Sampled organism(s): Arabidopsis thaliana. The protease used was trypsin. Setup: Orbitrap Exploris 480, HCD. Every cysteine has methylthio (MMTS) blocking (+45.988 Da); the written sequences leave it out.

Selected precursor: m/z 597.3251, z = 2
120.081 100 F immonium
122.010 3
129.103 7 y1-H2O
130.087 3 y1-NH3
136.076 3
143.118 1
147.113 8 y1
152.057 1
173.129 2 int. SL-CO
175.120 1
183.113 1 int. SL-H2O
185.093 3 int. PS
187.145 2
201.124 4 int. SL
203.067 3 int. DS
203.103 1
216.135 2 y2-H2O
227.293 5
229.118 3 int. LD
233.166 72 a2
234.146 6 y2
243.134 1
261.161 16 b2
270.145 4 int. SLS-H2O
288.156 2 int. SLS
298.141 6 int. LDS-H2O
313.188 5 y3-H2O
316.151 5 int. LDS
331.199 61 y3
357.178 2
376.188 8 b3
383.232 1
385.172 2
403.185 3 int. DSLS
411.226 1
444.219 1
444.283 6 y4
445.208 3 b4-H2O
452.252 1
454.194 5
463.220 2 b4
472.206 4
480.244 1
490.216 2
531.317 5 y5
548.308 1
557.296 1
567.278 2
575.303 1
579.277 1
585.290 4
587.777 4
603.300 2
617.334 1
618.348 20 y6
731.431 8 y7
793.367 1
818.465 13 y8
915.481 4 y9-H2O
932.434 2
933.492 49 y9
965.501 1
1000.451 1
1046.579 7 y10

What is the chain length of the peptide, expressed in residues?
A total of 11 residues.

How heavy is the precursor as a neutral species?
Neutral mass: 1192.636 Da; formula: (m/z − 1.00728) × 2.

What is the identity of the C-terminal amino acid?
It is lysine (K).

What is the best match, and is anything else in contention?
- FLDSLSSLPSK (confidence 99%)

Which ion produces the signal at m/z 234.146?
Peak m/z 234.146 -> y2: the last 2 residues (SK), charge 1+.